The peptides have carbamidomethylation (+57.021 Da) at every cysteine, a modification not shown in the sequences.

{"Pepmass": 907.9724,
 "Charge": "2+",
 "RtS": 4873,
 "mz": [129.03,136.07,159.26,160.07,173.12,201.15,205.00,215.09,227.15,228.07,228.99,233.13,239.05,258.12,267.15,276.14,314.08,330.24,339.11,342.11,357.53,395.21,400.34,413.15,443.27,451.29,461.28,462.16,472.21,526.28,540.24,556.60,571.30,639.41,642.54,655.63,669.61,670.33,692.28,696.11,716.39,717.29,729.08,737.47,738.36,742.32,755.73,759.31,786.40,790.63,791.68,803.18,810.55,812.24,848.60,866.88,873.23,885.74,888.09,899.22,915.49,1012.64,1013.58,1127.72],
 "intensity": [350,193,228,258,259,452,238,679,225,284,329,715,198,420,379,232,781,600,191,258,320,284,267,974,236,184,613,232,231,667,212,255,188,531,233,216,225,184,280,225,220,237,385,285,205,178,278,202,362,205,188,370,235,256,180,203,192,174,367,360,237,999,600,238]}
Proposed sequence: MTVELNDPYILIHEK (0.99)
Modified residues: none
Elemental formula: C82H131N19O25S
Calculated mass: 1813.9284 Da
Precursor mass error: +1.0 ppm
Explained intensity: 43%
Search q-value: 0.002
Observed mass: 1813.930 Da
Order not shown by the fragments: M1-T2, V3-E4, L5-N6, Y9-I10, E14-K15
Identified fragments: 1012.64 = y8; 413.15 = y3; 314.08 = b3-18; 233.13 = b2; 215.09 = b2-18; 526.28 = y4; 461.28 = b4; 1013.58 = y8 13C; 639.41 = y5; 786.40 = b7-17; 899.22 = p-18^2; 395.21 = y3-18; 1127.72 = y9; 915.49 = y7; 443.27 = b4-18; 276.14 = y2; 462.16 = b4 13C; 136.07 = imm. Y; 670.33 = b6-18

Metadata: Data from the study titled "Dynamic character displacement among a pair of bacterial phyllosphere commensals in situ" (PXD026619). The study's record names Rhizobium sp. Leaf68 and Sphingomonas sp. Leaf257. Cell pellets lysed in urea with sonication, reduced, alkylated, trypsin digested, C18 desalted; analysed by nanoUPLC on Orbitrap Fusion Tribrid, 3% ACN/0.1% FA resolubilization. Proteins were proteolysed with trypsin. Acquisition: HCD on Orbitrap Fusion. Fragment tolerance: 0.5 m/z.